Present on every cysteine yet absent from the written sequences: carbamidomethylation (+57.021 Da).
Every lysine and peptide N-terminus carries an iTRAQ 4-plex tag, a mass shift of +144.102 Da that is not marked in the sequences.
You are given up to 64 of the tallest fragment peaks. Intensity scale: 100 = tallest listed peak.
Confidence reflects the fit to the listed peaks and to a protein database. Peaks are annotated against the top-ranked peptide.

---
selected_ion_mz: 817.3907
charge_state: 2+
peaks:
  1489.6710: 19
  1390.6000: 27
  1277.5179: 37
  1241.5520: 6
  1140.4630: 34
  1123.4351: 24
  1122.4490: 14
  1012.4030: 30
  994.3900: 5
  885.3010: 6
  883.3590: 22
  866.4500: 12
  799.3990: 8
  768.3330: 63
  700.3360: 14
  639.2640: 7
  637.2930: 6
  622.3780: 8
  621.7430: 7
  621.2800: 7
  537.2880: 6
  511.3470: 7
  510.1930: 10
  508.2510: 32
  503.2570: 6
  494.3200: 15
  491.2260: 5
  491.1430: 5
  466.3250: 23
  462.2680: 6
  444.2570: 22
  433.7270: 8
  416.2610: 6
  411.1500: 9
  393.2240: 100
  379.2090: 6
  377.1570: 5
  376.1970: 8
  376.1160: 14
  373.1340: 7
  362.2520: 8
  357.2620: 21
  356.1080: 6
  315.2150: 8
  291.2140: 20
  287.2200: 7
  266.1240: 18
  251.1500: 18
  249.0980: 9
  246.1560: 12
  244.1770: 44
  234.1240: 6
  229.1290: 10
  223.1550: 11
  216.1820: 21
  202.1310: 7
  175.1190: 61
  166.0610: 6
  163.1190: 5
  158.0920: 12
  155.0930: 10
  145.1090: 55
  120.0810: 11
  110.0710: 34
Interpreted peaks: 110.0710 = imm. H; 120.0810 = imm. F; 145.1090 = whole tag; 158.0920 = y1-NH3; 175.1190 = y1; 216.1820 = a1; 223.1550 = int. LH-CO; 229.1290 = y2-NH3; 244.1770 = b1; 246.1560 = y2; 251.1500 = int. LH; 266.1240 = int. HQ; 357.2620 = b2; 373.1340 = int. QED; 376.1160 = int. EDM; 376.1970 = y3-NH3; 379.2090 = int. LHQ; 393.2240 = y3; 433.7270 = b6 2+; 466.3250 = a3; 491.1430 = int. DMED; 491.2260 = y4-NH3; 494.3200 = b3; 508.2510 = y4; 510.1930 = int. HQED; 621.2800 = b9 2+; 622.3780 = b4; 637.2930 = y5; 639.2640 = y10 2+; 768.3330 = y6; 866.4500 = b6; 883.3590 = y7; 994.3900 = y8-H2O; 1012.4030 = y8; 1122.4490 = y9-H2O; 1123.4351 = y9-NH3; 1140.4630 = y9; 1241.5520 = b9; 1277.5179 = y10; 1390.6000 = y11
Putative peptide: VLHQEDMEDFAR (confident)
PTMs: only the fixed ones
Monoisotopic mass: 1632.7688 Da
Share of listed intensity explained: 80%
Bond coverage: 11 of 11
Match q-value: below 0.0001
Protein: Cilia- and flagella-associated protein 53 (Cfap53, Q9D439)
Protein's organism: Mus musculus
Measured neutral mass: 1632.767 Da
Order taken from the database: none

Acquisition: Sample source (organism): Mus musculus. Experimental condition: material: sperm; itraq mix: Cmtm4 knockout and wild type. Protease for the digest: trypsin. The instrument in this experiment was Q Exactive.